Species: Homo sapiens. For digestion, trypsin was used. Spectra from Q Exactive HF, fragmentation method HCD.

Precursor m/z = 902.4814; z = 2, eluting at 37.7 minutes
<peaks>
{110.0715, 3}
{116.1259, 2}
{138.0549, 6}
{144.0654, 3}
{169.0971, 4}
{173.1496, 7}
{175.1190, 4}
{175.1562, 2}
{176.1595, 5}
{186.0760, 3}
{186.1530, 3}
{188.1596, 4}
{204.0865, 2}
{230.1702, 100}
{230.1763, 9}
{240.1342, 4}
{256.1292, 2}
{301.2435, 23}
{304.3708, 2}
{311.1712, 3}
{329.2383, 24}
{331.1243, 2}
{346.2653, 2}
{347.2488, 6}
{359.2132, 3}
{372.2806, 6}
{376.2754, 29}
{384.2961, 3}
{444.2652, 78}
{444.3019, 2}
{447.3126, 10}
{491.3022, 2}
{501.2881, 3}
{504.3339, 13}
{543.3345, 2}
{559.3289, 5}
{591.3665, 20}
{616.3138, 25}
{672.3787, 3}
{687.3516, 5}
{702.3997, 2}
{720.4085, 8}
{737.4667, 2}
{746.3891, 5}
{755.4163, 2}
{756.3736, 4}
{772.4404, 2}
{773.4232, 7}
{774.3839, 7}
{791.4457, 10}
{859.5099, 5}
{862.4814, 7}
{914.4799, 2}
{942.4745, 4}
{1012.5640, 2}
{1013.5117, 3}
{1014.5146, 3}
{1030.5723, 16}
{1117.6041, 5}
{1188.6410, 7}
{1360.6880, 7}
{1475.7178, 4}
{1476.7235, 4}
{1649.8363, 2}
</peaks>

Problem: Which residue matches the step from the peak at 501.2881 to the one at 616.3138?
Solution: For a gap of 115.0257, the match is aspartate (D), with residue mass 115.0269.

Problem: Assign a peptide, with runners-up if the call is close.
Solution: (tmt)-VN(deam)GDASPAAAESGAK(tmt) (prob. 0.99)

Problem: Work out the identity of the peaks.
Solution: 169.0971 int PA | 230.1702 tag ion | 240.1342 int PAA | 256.1292 int ASP | 301.2435 a1 | 311.1712 int PAAA | 329.2383 b1 | 331.1243 int GDAS | 376.2754 y1 | 444.2652 b2 | 447.3126 y2 | 501.2881 b3 | 504.3339 y3 | 591.3665 y4 | 616.3138 b4 | 687.3516 b5 | 702.3997 y5-H2O | 720.4085 y5 | 746.3891 a6 | 756.3736 b6-H2O | 774.3839 b6 | 791.4457 y6 | 862.4814 y7 | 914.4799 a8 | 942.4745 b8 | 1012.5640 y9-H2O | 1013.5117 b9 | 1014.5146 b9 13C | 1030.5723 y9 | 1117.6041 y10 | 1188.6410 y11 | 1360.6880 y13 | 1475.7178 y14 | 1476.7235 y14 13C

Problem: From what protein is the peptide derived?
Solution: Myristoylated alanine-rich C-kinase substrate (MARCKS, P29966), residues 41 to 55.